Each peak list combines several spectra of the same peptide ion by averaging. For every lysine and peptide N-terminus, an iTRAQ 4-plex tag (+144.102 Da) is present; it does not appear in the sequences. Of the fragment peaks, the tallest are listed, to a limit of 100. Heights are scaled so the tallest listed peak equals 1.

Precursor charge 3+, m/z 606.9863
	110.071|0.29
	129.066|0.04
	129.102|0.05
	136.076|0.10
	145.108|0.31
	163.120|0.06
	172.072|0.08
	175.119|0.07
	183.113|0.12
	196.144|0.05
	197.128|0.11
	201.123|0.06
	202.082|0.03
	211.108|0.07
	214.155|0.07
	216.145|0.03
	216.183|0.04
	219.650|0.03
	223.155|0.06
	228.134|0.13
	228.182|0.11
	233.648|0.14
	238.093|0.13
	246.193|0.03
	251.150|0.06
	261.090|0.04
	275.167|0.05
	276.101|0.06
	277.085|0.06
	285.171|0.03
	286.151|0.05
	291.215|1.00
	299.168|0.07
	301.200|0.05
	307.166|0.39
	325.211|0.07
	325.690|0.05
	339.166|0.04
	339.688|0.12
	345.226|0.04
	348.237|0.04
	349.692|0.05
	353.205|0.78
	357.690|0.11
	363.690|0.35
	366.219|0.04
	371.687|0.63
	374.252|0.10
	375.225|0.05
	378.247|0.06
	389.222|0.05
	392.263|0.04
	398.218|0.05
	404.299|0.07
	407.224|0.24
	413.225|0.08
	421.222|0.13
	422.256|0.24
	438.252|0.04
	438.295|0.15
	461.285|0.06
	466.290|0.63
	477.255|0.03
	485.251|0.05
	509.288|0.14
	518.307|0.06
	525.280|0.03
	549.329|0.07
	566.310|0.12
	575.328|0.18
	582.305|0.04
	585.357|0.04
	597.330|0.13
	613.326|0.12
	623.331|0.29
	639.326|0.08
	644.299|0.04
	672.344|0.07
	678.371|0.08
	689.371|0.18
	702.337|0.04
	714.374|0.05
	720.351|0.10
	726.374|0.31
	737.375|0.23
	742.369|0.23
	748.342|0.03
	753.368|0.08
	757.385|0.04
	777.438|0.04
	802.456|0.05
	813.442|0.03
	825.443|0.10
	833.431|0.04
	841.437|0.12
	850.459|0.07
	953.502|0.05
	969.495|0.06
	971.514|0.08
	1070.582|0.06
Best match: AHIM(+15.99)EVQINGGSMK
Confidence: 99%
Modified residues: oxidation on M4
Elemental formula: C71[13C]6H131N21[15N]2O23S2
Calculated mass: 1817.9372 Da
Explained intensity: 59%
Peak annotations: 291.215 y1, 422.256 y2, 509.288 y3, 566.310 y4, 623.331 y5, 737.375 y6, 850.459 y7, 216.145 b1, 353.205 b2, 466.290 b3, 233.648 b3^2, 613.326 b4, 307.166 b4^2, 742.369 b5, 371.687 b5^2, 841.437 b6, 421.222 b6^2, 969.495 b7, 485.251 b7^2, 720.351 y6-17, 833.431 y7-17, 549.329 b4-64, 678.371 b5-64, 777.438 b6-64, 325.211 a2, 438.295 a3, 714.374 a5, 813.442 a6, 172.072 int NG, 202.082 int GGS, 223.155 int HI-28, 228.134 int VQ, 251.150 int HI, 276.101 int GSM, 277.085 int M(+15.99)E, 110.071 imm. H, 145.108 cleaved tag

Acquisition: organism=Plasmodium falciparum. Fragmentation mode: HCD.